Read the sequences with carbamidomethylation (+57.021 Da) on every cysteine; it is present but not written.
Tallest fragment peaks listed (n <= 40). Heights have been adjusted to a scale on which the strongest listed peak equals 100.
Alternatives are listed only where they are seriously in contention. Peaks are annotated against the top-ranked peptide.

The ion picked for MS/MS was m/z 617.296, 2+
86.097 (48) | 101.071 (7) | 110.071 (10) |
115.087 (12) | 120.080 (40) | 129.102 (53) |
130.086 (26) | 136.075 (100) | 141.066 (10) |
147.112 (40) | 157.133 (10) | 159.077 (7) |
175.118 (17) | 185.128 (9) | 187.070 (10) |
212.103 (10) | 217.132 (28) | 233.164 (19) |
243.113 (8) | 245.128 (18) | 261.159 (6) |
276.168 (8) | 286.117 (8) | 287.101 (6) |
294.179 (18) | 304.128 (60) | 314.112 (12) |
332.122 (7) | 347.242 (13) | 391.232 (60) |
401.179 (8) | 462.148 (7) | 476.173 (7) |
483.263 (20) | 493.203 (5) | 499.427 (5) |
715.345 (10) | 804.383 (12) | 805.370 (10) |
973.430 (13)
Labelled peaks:
86.097  immonium L/I
120.080  immonium F
483.263  y4
233.164  a2
175.118  y1
973.430  y8
715.345  y6
261.159  b2
Leading candidate: LFEETMPNPR (0.90)
Modifications: none | Formula: C54H84N14O17S | Intensity explained: 22% | Bonds covered: 4 of 9 | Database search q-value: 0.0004 | Organism: Nitrospira moscoviensis | Order taken from the database: L1-F2, T5-M6, P7-P9

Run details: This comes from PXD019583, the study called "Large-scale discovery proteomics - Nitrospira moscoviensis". Sample species: Nitrospira moscoviensis. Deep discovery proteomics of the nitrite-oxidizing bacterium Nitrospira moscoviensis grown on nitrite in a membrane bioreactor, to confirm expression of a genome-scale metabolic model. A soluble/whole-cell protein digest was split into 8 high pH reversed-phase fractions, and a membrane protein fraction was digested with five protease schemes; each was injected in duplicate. Recorded for this sample: run type: fraction series; strain: M-1; genome: NZ_CP011801.1; material: cells; medium: NOB mineral salts medium with nitrite; setting: membrane bioreactor, steady state; extract: soluble protein fraction, high pH reversed-phase fractionated; fraction: high pH fraction 3. The digestion used trypsin. The measurements were made on Q Exactive.